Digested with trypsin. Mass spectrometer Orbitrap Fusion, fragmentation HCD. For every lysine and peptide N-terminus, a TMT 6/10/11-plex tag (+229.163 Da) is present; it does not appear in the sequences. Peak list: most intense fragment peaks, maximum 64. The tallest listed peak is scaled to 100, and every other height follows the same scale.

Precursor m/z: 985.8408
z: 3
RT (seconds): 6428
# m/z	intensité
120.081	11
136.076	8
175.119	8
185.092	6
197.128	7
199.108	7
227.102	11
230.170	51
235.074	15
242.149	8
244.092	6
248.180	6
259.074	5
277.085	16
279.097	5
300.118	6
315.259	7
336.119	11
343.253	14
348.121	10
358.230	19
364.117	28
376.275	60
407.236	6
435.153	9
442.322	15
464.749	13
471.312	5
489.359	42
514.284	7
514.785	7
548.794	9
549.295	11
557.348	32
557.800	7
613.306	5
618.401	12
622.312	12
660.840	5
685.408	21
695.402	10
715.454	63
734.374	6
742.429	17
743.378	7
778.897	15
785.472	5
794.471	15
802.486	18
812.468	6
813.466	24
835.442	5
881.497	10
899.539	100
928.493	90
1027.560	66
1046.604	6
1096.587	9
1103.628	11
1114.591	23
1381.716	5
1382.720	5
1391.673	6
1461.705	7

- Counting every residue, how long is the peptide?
  The peptide is 23 residues long.

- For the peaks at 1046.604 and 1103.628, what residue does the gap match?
  Spacing 57.024 -> glycine (G), residue mass 57.021.

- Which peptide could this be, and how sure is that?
  * IVDQGADVSM(ox)EAIYDGFPSPEIK (0.99)

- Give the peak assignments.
  120.081 -> F immonium, 136.076 -> Y immonium, 185.092 -> internal-PS, 199.108 -> internal-PE-CO, 227.102 -> internal-PE, 230.170 -> intact tag, 235.074 -> internal-SM(ox), 244.092 -> internal-DQ, 259.074 -> internal-M(ox)E-H2O, 277.085 -> internal-M(ox)E, 279.097 -> internal-YD, 315.259 -> a1, 336.119 -> internal-YDG, 343.253 -> b1, 348.121 -> internal-M(ox)EA, 358.230 -> y4 2+, 364.117 -> internal-SM(ox)E, 376.275 -> y1, 435.153 -> internal-SM(ox)EA, 442.322 -> b2, 489.359 -> y2, 557.348 -> b3, 618.401 -> y3, 685.408 -> b4, 715.454 -> y4, 742.429 -> b5, 785.472 -> a6, 802.486 -> y5, 813.466 -> b6, 899.539 -> y6, 928.493 -> b7, 1027.560 -> b8, 1046.604 -> y7, 1096.587 -> b9-H2O, 1103.628 -> y8, 1114.591 -> b9, 1381.716 -> y10, 1382.720 -> y10 13C, 1461.705 -> b12